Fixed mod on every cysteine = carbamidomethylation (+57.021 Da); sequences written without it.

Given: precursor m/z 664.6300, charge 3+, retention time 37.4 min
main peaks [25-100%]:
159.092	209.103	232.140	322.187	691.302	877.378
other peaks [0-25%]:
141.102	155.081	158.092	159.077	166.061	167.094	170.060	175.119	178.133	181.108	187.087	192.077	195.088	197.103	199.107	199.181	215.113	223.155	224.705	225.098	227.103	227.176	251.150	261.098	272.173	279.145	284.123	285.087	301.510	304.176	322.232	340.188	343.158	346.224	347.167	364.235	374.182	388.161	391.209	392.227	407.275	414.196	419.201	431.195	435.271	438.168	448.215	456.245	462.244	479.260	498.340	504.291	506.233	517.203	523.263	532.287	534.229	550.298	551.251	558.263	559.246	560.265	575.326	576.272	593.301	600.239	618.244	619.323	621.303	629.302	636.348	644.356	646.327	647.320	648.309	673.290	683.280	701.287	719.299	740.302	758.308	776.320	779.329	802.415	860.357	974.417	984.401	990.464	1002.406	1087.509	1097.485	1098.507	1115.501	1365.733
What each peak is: 691.30 y(6)+; 232.14 y(2)+; 159.09 immonium W; 877.38 y(7)+; 576.27 y(5)+; 1002.41 b(9)+; 225.10 b(2)+; 551.25 y(9)-H2O++; 776.32 b(7)+; 388.16 b(3)+; 227.10 PE internal; 559.25 y(5)-NH3+; 758.31 b(7)-H2O+; 448.22 y(4)+; 517.20 b(4)+; 175.12 y(1)+; 990.46 y(8)+; 1115.50 b(10)+; 155.08 GP internal; 719.30 b(6)+; 347.17 y(3)+; 600.24 b(5)-H2O+; 158.09 y(1)-NH3+; 284.12 GPE internal; 701.29 b(6)-H2O+; 199.11 PE-CO internal; 197.10 a(2)+; 673.29 y(6)-H2O+; 340.19 PEL internal; 860.36 y(7)-NH3+; 1097.49 b(10)-H2O+; 215.11 y(2)-NH3+; 974.42 a(9)+; 1087.51 a(10)+; 159.08 TG internal; 984.40 b(9)-H2O+
First choice: SHYETTGPELWDQTDGR
Probability: 0.99
Molecular formula: C85H122N24O32
Calculated monoisotopic mass: 1990.8657 Da
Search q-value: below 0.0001
Measured neutral mass: 1990.868 Da
Residues the ladder does not order: S1-H2, P8-E9

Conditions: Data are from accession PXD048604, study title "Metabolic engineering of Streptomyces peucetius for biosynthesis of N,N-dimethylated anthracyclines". The sample originates from Streptomyces peucetius subsp. caesius. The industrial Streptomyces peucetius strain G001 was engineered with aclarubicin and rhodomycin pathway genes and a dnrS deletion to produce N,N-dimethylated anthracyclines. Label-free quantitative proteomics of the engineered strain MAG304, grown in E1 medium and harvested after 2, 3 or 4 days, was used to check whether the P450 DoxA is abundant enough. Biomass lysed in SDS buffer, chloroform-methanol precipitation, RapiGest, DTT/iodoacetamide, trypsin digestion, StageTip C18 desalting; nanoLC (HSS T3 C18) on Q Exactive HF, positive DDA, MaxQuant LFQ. Proteolytic enzyme: trypsin. Fragment spectra were generated by HCD and measured on Q Exactive HF.